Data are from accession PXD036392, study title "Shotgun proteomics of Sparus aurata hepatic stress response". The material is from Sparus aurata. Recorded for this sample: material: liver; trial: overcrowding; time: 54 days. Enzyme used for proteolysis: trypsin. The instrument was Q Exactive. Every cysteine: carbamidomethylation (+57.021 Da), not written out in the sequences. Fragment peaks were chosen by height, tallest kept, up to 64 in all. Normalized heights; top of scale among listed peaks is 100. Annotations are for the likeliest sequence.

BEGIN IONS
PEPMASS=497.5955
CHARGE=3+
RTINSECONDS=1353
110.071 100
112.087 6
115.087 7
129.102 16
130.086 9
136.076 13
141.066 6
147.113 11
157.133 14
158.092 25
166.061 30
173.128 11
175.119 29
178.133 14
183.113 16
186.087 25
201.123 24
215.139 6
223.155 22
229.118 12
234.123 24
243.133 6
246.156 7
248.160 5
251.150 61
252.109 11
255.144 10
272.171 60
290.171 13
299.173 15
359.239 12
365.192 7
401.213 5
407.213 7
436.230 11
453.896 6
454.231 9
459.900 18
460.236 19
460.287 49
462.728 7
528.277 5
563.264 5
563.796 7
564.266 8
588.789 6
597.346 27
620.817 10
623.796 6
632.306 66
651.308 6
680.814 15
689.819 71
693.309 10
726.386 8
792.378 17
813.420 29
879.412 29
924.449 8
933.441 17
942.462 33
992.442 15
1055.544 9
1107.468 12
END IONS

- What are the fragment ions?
  175.119: y(1) +R | 246.156: y(2) +A | 359.239: y(3) +L | 460.287: y(4) +T | 597.346: y(5) +H | 299.173: y(5)^2+ | 726.386: y(6) +E | 813.420: y(7) +S | 407.213: y(7)^2+ | 942.462: y(8) +E | 1055.544: y(9) +I | 528.277: y(9)^2+ | 563.796: y(10)^2+ +A | 620.817: y(11)^2+ +N | 459.900: y(12)^3+ +H | 251.150: b(2) +LH | 365.192: b(3) +N | 436.230: b(4) +A | 158.092: y(1)-NH3 | 290.171: y(5)-H2O^2+ | 924.449: y(8)-H2O | 462.728: y(8)-H2O^2+ | 223.155: a(2) | 186.087: internal-NA | 215.139: internal-TL | 243.133: internal-IE | 252.109: internal-HN | 110.071: imm H | 112.087: imm R-NH3 | 460.236: y(12)^3+ M+1

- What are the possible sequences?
  LHNAIESEHTLAR
Posterior probability: 0.99